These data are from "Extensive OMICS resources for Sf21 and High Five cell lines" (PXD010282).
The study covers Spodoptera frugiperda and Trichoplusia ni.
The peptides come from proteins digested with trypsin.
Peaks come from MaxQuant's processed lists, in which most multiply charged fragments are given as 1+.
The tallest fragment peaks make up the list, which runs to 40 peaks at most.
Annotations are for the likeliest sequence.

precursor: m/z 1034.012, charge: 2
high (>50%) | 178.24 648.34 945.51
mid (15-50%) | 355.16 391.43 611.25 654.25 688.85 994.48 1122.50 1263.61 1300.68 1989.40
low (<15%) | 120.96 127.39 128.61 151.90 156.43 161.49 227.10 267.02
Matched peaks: internal PE 227.10, internal PEQ 355.16, y5 648.34, b5 654.25, y8 945.51, b8 994.48, b9 1122.50, y11 1300.68
Peptide matches:
1) [+43.0058]-SEEQHINLQPLSPEQFK | less likely